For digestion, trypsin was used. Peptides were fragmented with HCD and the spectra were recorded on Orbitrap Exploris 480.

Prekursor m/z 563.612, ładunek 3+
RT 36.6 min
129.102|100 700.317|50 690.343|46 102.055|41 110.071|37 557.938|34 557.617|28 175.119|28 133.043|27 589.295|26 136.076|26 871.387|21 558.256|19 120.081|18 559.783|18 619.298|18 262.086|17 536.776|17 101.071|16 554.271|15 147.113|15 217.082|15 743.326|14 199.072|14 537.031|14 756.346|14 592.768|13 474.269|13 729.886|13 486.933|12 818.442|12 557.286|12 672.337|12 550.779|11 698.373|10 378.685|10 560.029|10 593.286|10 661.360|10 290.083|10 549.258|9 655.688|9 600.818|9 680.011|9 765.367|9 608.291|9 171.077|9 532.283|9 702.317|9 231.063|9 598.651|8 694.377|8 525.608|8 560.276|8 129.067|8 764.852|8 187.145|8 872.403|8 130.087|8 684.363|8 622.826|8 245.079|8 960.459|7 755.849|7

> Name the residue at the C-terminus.
That is arginine (R).

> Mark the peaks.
{"y1 +R": 175.119, "y4 +EAV": 474.269, "y5 +D": 589.295, "y6 +T": 690.343, "y7 +K": 818.442, "y12++": 694.377, "y13++ +A": 729.886, "b2 +DD": 231.063, "b7": 743.326, "b8 +Q": 871.387, "b10++ +KT": 550.779, "b11++ +D": 608.291, "y6-H2O": 672.337, "prec-H2O+++": 557.617, "prec-NH3+++": 557.938, "immonium Q": 101.071, "immonium E": 102.055}

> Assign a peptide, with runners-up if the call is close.
DDADRVAQKTDEAVR [very high]